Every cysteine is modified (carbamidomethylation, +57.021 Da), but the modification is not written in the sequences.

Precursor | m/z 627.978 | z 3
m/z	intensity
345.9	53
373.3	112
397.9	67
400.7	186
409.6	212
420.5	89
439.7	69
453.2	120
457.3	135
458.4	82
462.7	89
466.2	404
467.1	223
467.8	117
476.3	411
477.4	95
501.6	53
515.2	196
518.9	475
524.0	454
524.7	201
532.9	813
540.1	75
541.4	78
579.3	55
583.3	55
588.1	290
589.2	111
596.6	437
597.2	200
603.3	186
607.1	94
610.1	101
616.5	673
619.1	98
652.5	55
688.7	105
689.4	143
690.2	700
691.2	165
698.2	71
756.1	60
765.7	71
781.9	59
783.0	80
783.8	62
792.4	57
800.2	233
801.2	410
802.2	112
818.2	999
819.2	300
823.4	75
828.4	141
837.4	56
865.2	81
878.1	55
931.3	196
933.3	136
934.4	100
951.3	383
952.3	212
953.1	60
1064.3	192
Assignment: WLHGLESQIQSDDYGK(+6.02) (prob. 99%)
Molecular formula: C77[13C]6H122N22O28; Bond coverage: 8 of 15; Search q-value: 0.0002; Protein's organism: Mus musculus
Fragment ions:
ion	m/z
y7	818.2
b9^2	532.9
y6	690.2
b10^2	596.6
b8^2	476.3
y8^2	466.2
b8	951.3
y7 M+1	819.2
y7-H2O	800.2
b8 M+1	952.3
y7^2	409.6
y8	931.3
b9	1064.3
y5	603.3
y6 M+1	691.2
b8-H2O	933.3
y3	373.3
b12-H2O^2	688.7
b8-H2O M+1	934.4
b5	607.1
b15^2	865.2
y14-H2O^2	783.0
b7	823.4
a5	579.3

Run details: organism=Mus musculus. Sample conditions: strain: TtT/GF; material: cultured cells; silac mix: vehicle (light) and SB431542 TGFβ receptor I inhibitor (heavy); fraction: fraction 4. The digest was prepared with trypsin. Acquisition was done on LTQ Orbitrap. Fragment tolerance: 0.5 m/z.